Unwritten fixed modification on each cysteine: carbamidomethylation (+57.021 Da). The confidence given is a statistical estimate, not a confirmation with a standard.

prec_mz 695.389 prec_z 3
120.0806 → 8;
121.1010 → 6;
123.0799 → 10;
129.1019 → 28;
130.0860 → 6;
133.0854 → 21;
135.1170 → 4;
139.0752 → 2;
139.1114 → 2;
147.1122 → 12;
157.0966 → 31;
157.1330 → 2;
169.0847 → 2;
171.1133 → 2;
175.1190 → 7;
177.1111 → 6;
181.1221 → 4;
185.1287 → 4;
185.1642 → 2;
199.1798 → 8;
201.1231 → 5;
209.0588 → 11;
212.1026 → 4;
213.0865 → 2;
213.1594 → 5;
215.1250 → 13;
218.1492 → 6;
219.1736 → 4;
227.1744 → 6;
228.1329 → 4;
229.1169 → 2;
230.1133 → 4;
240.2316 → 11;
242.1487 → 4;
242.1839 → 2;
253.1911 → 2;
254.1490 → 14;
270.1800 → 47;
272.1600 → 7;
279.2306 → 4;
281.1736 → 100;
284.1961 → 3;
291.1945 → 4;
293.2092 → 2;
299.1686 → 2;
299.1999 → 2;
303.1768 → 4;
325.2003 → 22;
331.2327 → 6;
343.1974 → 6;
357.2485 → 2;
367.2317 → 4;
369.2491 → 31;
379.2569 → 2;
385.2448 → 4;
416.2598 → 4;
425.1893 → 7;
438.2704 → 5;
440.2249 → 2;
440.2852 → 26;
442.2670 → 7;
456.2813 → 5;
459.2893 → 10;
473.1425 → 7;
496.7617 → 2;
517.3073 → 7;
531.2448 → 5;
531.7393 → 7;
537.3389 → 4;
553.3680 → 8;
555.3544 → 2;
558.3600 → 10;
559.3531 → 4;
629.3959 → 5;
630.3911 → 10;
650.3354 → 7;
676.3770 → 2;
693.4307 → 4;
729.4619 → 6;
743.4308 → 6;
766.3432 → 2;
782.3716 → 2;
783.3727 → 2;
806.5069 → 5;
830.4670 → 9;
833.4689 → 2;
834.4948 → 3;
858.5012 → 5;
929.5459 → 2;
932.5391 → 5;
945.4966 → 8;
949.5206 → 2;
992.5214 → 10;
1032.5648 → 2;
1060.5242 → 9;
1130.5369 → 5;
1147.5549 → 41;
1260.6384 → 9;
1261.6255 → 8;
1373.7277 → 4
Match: [+43.0058]-LLVALGTLISDDSNAVQLAK [near certain, 99%]
Modifications: carbamylation on the N-terminus | Calculated mass: 2083.1525 Da | From protein: Phospholipase A-2-activating protein (PLAA, Q9Y263) | Protein positions: 745-764 | Taxon: Homo sapiens | Measured neutral mass: 2083.145 Da
Annotated peaks:
- y1 +K, 147.1122
- y2 +A, 218.1492
- y3 +L, 331.2327
- y4 +Q, 459.2893
- y5 +V, 558.3600
- y6 +A, 629.3959
- y8 +SN, 830.4670
- y9 +D, 945.4966
- y10 +D, 1060.5242
- y11 +S, 1147.5549
- y12 +I, 1260.6384
- y13 +L, 1373.7277
- b1 +[+43.0058]-L, 157.0966
- b2 +L, 270.1800
- b3 +V, 369.2491
- b4 +A, 440.2852
- b5 +L, 553.3680
- y1-NH3, 130.0860
- y2-NH3, 201.1231
- y4-NH3, 442.2670
- y11-NH3, 1130.5369
- b7-H2O, 693.4307
- b8-H2O, 806.5069
- a1, 129.1019
- a2, 242.1839
- int. AL-CO, 157.1330
- int. VA, 171.1133
- int. AL, 185.1287
- int. LV-CO, 185.1642
- int. LI-CO, 199.1798
- int. LV, 213.1594
- int. LI, 227.1744
- int. VQ, 228.1329
- int. QL, 242.1487
- int. LGT-H2O, 254.1490
- int. LGT, 272.1600
- int. LVA, 284.1961
- int. AVQ, 299.1686
- int. ALGT, 343.1974
- int. LGTL, 385.2448
Likely co-fragmented peptide: ETPEEVAADVLAEVITAAVR (3+, m/z 695.03): y1 175.1190, y4 416.2598, y5 517.3073, y6 630.3911, y7 729.4619, y8 858.5012

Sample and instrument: Taxonomy: Homo sapiens. Experimental condition: run type: fraction series; strain: HEK293; material: cells; dose: 1 mg peptide; fraction: 01. enzyme=trypsin. MS/MS fragmentation: HCD.